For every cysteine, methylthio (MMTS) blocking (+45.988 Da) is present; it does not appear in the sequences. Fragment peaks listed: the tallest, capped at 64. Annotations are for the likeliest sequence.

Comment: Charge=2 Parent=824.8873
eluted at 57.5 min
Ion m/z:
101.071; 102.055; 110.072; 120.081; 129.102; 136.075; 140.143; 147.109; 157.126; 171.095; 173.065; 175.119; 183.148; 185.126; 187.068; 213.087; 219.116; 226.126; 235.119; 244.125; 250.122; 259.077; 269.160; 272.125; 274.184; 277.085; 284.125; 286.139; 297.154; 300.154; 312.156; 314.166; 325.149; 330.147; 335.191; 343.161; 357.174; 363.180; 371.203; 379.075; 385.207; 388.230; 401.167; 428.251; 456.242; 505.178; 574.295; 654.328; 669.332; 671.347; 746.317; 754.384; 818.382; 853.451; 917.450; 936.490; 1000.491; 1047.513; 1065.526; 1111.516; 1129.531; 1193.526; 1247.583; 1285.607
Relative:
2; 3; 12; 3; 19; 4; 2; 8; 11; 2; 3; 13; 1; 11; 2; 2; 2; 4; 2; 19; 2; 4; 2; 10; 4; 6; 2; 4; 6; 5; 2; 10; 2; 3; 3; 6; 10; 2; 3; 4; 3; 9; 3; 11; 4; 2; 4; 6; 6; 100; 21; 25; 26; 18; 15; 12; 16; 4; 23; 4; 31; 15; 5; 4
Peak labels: y1+ +R at 175.119; y2+ +V at 274.184; y3+ +N at 388.230; y5+ +GE at 574.295; y6+ +P at 671.347; y7+ +M[Oxidation] at 818.382; y8+ +V at 917.450; y10+ +EM[Oxidation] at 1193.526; b2+ +LA at 185.126; b3+ +D at 300.154; b4+ +G at 357.174; b5+ +V at 456.242; y3-NH3+ at 371.203; y6-NH3+ at 654.328; y7-CH4SO+ at 754.384; y8-CH4SO+ at 853.451; y9-CH4SO+ at 1000.491; y10-CH4SO+ at 1129.531; a5+ at 428.251; int. DGV at 272.125; int. PGE at 284.125; int. GVE at 286.139; int. ENV-H2O at 325.149; int. ENV at 343.161; int. DGVE at 401.167; imm(E) at 102.055
What it could be: {"LADGVEM[Oxidation]VM[Oxidation]PGENVR": "secure, 99%"}
Mods: oxidation on M7 and oxidation on M9 | Chemical formula: C67H113N19O25S2 | Theoretical neutral mass: 1647.7596 Da | Error: +0.2 ppm | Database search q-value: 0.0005 | Protein match: Elongation factor Tu (tuf, A8FKQ5) | Position in protein: 349-363 | Neutral mass: 1647.760 Da | Residues whose order the peaks leave open: L1-A2, E6-M7, G11-E12

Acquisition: Source organism: Campylobacter jejuni subsp. jejuni 81116. Conditions of this sample: strain: 81116; genome: CP000814; material: cells; extract: periplasmic proteins (osmotic shock, TCA precipitation); medium: BHI with 5% fetal bovine serum; time: 16-18 h; setting: microaerobic, 37 °C. The protease here was trypsin. Acquisition instrument: Q Exactive.